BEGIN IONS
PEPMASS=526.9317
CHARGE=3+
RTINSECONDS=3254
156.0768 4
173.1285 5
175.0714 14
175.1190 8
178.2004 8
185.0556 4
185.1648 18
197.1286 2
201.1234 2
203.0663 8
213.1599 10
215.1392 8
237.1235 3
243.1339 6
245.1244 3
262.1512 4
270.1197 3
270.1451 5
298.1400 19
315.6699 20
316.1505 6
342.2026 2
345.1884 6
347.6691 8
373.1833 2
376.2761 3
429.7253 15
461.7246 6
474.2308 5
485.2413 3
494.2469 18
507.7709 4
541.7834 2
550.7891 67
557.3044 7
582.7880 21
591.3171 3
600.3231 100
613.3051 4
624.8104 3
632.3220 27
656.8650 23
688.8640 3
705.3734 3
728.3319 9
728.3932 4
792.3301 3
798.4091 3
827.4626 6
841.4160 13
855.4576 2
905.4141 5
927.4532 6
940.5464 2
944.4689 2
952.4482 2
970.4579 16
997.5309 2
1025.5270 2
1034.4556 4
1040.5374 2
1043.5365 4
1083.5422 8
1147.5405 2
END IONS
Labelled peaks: 175.0714 [a2], 175.1190 [y1], 185.0556 [b2-H2O], 203.0663 [b2], 245.1244 [y2-NH3], 262.1512 [y2], 298.1400 [b3-H2O], 315.6699 [y5-CH4SO++], 316.1505 [b3], 342.2026 [internal-VLE], 345.1884 [y3-CH4SO], 347.6691 [y5++], 429.7253 [y7-CH4SO++], 461.7246 [y7++], 474.2308 [y4-CH4SO], 550.7891 [y9-CH4SO++], 582.7880 [y9++], 600.3231 [y10-CH4SO++], 632.3220 [y10++], 656.8650 [y11-CH4SO++], 688.8640 [y11++], 792.3301 [y6-NH3], 905.4141 [y7-NH3], 1034.4556 [y8-NH3], 1147.5405 [y9-NH3]
Matches:
1. DSIVLELDREM[Oxidation]SR, 99%
PTMs: oxidation on M11; Chemical formula: C64H111N19O25S; Share of listed intensity explained: 65%; Backbone bonds with an ion: 7 of 12; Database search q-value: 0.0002; Source protein: Coatomer subunit epsilon (Cope, O89079); Residues: 98-110; Observed mass: 1577.773 Da; Order not fixed by the main ion series: D1-S2, L5-E6, L7-D8, R9-M11

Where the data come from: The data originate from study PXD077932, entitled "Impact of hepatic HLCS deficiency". Species: Mus musculus. Recorded for this sample: run type: fraction series; material: liver; genotype: Hlcs floxed; time: 24 h fasted; tmt mix: eGFP-injected control and iCre-injected Hlcs liver knockout; fraction: 18. Proteins were proteolysed with trypsin. Mass spectrometer Orbitrap Fusion Lumos, fragmentation HCD.